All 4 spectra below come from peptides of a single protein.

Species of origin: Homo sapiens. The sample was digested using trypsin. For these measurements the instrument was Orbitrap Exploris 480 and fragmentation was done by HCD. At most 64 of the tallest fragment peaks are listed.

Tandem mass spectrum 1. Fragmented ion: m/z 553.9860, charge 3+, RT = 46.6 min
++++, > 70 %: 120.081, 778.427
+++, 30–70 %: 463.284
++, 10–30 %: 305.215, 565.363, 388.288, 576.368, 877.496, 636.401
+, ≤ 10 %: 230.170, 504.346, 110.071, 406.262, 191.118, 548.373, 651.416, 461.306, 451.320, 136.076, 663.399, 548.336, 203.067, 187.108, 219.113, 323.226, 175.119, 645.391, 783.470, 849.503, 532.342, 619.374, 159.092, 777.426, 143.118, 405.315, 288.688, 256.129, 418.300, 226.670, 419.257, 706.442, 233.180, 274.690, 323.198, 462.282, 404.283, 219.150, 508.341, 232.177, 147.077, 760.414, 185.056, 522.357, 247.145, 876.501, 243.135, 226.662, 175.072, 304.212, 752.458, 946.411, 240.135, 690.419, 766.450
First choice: [TMTpro]-TGISDVFAK[TMTpro]N - very high, 99%
Assignments:
* 120.08 = imm(F)
* 175.07 = int SD-CO
* 185.06 = int SD-H2O
* 191.12 = int FA-CO
* 203.07 = int SD
* 219.11 = int FA
* 219.15 = int VF-CO
* 247.15 = int VF
* 305.22 = intact tag
* 406.26 = b(1)
* 463.28 = b(2)
* 504.35 = int AK[TMTpro]
* 548.34 = y(2)-NH3
* 548.37 = a(3)
* 565.36 = y(2)
* 576.37 = b(3)
* 619.37 = y(3)-NH3
* 636.40 = y(3)
* 645.39 = b(4)-H2O
* 651.42 = int FAK[TMTpro]
* 663.40 = b(4)
* 760.41 = b(5)-H2O
* 778.43 = b(5)
* 783.47 = y(4)
* 849.50 = a(6)
* 877.50 = b(6)

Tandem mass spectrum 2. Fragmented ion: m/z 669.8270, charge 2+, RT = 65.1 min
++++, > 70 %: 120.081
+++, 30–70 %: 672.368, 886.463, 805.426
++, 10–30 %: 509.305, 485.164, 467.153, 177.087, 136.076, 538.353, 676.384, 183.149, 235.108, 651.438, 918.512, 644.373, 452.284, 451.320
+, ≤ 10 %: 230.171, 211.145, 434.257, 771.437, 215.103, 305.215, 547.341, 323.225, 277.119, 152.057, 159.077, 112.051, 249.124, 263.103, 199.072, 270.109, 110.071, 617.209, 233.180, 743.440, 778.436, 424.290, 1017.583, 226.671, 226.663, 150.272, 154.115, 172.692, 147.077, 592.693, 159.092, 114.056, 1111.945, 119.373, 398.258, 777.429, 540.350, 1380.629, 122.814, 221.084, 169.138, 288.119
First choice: [TMTpro]-FGYVDFESA - very high, 99%
Assignments:
* 120.08 = imm(F)
* 136.08 = imm(Y)
* 159.08 = y(2)-H2O
* 177.09 = y(2)
* 215.10 = int VD
* 235.11 = int DF-CO
* 249.12 = int FE-CO
* 263.10 = int DF
* 277.12 = int FE
* 288.12 = y(3)-H2O
* 305.22 = intact tag
* 424.29 = a(1)
* 452.28 = b(1)
* 509.31 = b(2)
* 644.37 = a(3)
* 672.37 = b(3)
* 743.44 = a(4)
* 771.44 = b(4)
* 886.46 = b(5)

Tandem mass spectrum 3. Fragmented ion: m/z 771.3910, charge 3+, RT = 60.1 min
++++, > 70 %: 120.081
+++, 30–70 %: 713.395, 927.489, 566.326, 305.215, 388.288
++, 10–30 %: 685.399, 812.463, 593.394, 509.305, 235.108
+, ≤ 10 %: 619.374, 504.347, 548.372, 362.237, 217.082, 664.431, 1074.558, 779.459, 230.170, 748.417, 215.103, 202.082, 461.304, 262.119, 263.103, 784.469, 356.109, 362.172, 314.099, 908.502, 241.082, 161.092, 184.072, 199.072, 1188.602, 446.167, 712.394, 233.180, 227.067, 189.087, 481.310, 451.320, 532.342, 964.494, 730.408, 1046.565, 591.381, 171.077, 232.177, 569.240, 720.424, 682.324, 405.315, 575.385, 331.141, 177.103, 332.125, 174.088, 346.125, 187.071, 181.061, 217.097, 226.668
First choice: [TMTpro]-GFGFVDFNSEEDAK[TMTpro]AA - very high, 99%
Assignments:
* 120.08 = imm(F)
* 161.09 = y(2)
* 174.09 = int NS-CO
* 184.07 = int NS-H2O
* 187.07 = int DA
* 189.09 = int SE-CO
* 199.07 = int SE-H2O
* 202.08 = int NS
* 215.10 = int VD
* 217.08 = int SE
* 235.11 = int DF-CO
* 262.12 = int FN
* 263.10 = int DF
* 305.22 = intact tag
* 346.13 = int SEE
* 362.17 = int FVD
* 362.24 = b(1)
* 481.31 = a(2)
* 504.35 = int AK[TMTpro]
* 509.31 = b(2)
* 566.33 = b(3)
* 575.39 = y(3)-H2O
* 593.39 = y(3)
* 619.37 = int DAK[TMTpro]
* 664.43 = y(4)
* 685.40 = a(4)
* 713.40 = b(4)
* 748.42 = int EDAK[TMTpro]
* 779.46 = y(5)
* 784.47 = a(5)
* 812.46 = b(5)
* 908.50 = y(6)
* 927.49 = b(6)
* 1046.57 = a(7)
* 1074.56 = b(7)
* 1188.60 = b(8)

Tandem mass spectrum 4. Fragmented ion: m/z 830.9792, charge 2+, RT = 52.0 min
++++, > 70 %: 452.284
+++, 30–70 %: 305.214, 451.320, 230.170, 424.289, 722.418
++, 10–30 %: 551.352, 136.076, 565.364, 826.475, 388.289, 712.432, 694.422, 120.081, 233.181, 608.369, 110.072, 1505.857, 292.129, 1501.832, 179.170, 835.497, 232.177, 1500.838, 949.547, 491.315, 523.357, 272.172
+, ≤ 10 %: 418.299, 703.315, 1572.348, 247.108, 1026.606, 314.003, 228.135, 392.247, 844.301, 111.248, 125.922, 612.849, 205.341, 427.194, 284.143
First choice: [TMTpro]-FVGNLNFNK[TMTpro] - very high, 99%
Assignments:
* 120.08 = imm(F)
* 228.14 = int NL
* 305.21 = intact tag
* 424.29 = a(1)
* 451.32 = y(1)
* 452.28 = b(1)
* 523.36 = a(2)
* 551.35 = b(2)
* 565.36 = y(2)
* 608.37 = b(3)
* 694.42 = y(3)-H2O
* 712.43 = y(3)
* 722.42 = b(4)
* 826.48 = y(4)
* 835.50 = b(5)
* 949.55 = b(6)

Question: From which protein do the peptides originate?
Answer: Nucleolin (NCL, P19338).

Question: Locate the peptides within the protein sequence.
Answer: FVGNLNFNK (310-318), TGISDVFAKN (325-334), FGYVDFESA (349-357), GFGFVDFNSEEDAKAA (611-626).

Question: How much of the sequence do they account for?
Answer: Together they cover 44 out of 710 residues (6%).